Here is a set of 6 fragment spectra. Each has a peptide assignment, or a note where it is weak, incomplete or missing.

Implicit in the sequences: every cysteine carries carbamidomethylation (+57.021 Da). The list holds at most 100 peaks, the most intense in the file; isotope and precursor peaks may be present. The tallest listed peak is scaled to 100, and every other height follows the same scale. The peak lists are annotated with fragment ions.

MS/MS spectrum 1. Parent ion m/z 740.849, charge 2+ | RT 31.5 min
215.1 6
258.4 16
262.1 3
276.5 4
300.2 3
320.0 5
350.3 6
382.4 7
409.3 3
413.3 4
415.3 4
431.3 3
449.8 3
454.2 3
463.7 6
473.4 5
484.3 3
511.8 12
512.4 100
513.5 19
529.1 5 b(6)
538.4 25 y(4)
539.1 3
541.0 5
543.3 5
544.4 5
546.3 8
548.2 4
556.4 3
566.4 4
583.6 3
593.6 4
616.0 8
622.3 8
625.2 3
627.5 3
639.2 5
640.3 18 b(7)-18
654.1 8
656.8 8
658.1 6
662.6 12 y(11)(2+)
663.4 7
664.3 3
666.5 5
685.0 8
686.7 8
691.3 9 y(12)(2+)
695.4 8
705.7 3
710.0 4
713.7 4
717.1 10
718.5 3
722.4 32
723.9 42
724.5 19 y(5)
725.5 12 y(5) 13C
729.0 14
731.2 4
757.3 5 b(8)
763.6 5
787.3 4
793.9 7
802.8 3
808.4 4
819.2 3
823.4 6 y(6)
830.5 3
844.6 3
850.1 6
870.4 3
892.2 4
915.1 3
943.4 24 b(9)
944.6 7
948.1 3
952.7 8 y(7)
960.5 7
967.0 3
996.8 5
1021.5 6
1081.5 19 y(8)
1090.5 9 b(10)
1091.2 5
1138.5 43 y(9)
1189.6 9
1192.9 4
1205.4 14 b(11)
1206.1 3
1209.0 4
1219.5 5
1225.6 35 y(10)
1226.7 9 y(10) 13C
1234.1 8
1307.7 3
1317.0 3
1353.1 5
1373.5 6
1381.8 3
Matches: {"VGVSGEEVWFDEK": "99%"}
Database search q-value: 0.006
Organism: Mus musculus
Cleavage: one end was not made by the enzyme

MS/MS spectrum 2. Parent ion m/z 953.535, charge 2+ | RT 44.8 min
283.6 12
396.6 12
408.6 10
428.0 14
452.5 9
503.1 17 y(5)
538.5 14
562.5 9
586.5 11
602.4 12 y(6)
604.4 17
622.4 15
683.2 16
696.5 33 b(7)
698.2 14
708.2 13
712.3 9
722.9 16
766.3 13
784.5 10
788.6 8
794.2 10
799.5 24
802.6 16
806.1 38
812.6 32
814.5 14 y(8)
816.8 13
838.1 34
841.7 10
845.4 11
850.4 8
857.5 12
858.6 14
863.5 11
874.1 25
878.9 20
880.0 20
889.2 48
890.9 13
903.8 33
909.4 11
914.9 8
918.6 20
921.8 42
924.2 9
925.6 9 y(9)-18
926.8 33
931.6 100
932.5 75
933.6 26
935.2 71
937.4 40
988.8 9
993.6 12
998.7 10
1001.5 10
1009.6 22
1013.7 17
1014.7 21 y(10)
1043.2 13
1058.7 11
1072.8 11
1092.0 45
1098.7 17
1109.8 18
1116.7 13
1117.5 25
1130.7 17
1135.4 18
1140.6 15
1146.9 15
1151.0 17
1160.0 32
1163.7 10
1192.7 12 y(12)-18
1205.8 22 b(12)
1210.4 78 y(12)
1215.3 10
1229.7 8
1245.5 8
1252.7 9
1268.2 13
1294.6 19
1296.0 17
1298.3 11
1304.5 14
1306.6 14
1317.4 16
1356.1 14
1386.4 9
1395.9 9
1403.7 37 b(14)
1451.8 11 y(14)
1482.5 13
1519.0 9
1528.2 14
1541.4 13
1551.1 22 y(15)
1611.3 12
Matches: {"AGQVVQIPVAEIVVGDIAQ": "30%"}

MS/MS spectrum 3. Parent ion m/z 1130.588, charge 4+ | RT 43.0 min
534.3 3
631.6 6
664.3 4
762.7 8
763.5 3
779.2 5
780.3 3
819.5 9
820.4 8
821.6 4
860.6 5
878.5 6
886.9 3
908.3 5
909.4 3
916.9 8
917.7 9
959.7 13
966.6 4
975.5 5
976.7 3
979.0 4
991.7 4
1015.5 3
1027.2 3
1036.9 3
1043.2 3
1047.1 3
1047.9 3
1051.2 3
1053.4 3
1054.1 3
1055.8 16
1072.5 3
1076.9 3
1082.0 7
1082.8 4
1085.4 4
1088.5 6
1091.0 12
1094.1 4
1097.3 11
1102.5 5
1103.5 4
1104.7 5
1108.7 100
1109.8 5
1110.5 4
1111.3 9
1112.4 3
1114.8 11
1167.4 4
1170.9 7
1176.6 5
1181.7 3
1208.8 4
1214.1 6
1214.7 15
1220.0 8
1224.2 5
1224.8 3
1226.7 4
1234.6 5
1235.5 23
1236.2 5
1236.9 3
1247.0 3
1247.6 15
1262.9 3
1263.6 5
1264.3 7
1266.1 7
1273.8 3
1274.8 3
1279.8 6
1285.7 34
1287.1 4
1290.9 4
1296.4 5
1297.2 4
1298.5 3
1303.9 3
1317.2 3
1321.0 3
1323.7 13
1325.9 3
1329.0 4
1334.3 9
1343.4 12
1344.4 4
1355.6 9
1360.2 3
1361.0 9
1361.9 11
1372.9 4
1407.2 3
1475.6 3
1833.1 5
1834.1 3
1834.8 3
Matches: not identified

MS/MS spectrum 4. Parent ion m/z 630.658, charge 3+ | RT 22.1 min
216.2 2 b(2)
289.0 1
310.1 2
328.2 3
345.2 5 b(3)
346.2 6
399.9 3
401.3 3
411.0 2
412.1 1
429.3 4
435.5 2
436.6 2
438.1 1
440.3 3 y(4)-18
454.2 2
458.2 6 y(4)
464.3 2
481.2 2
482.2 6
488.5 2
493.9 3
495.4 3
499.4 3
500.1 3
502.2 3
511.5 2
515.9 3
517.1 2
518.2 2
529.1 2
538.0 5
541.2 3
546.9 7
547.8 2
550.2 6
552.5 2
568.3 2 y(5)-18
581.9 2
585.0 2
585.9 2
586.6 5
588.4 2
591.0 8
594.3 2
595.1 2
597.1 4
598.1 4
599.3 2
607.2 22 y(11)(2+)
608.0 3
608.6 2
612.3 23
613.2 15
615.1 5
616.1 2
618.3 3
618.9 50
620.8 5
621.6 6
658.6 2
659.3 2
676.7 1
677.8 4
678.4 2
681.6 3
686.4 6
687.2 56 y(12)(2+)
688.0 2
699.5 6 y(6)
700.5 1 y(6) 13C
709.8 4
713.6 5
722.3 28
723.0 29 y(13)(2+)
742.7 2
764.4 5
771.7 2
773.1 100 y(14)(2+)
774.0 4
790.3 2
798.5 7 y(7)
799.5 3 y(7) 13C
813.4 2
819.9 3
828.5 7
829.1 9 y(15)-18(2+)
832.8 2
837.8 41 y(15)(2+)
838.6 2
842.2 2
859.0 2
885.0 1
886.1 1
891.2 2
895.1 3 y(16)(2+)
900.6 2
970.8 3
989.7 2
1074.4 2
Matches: {"TNETACN[Deamidated]QTAVIKPLTK": "65%", "TNETACNQ[Deamidated]TAVIKPLTK": "15%", "TN[Deamidated]ETACNQTAVIKPLTK": "10%"}
Organism: Mus musculus

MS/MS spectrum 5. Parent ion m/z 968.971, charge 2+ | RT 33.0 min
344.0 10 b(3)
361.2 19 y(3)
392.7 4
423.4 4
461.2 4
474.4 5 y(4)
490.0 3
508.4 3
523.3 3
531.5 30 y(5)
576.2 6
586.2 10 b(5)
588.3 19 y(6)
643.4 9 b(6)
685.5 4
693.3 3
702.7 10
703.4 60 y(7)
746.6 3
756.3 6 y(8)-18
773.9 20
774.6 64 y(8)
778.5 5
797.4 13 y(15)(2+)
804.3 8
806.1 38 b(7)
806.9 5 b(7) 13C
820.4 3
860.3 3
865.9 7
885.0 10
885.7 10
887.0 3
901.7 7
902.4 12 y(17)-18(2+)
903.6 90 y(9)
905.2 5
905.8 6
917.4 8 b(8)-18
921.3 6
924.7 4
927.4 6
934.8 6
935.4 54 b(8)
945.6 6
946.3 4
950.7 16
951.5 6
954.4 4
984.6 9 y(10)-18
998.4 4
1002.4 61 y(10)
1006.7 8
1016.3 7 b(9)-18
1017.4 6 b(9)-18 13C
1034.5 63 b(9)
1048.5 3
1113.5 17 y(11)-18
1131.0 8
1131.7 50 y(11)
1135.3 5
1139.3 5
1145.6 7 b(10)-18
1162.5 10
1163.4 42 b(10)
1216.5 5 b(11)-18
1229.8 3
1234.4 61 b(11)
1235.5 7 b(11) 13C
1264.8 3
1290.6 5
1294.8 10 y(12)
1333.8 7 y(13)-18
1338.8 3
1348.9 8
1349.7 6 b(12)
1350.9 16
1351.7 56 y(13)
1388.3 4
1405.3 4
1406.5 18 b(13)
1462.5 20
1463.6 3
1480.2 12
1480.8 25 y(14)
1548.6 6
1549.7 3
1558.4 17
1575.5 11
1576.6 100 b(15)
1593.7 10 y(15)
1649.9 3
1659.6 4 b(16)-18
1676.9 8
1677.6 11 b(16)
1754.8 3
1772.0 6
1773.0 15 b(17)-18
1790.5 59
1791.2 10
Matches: {"DEVIEGYEVEAN[Deamidated]GGITIK": "99%"}
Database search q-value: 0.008
Organism: Mus musculus

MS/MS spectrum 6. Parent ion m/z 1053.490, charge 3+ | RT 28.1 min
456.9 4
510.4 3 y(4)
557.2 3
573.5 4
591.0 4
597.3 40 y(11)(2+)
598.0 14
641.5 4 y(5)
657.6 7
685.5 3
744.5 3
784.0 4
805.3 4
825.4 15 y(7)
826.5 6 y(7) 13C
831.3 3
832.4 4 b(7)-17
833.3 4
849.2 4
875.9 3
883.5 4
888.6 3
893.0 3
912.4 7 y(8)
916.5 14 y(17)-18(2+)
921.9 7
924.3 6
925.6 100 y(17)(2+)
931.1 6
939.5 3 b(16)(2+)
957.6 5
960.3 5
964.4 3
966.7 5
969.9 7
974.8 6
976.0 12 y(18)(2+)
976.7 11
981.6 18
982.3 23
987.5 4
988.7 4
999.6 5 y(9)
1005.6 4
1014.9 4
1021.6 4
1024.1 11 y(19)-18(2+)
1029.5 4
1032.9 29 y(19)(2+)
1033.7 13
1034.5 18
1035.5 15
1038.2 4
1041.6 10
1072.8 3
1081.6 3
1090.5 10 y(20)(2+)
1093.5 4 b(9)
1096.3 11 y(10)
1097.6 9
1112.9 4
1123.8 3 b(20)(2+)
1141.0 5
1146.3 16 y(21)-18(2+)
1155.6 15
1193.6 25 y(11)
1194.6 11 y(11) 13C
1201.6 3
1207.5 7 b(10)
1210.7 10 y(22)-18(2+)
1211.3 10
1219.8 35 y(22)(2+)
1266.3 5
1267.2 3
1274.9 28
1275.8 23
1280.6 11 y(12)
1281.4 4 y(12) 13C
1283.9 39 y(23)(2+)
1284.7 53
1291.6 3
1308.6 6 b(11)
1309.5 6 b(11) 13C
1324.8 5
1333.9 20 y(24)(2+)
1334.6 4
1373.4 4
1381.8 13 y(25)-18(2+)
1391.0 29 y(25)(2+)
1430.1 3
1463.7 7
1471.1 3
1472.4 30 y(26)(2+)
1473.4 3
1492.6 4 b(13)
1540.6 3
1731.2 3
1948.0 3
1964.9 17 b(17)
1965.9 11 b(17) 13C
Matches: {"TLYNVEEEDNTPSTHFSPPSSPSMVVHR with an M+1 precursor": "98%"}
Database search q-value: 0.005
Organism: Mus musculus

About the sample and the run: Organism of origin: Mus musculus. Proteins were proteolysed with trypsin. Setup: LTQ Orbitrap, CID. Low-resolution MS/MS; allow 0.5 m/z on fragment masses.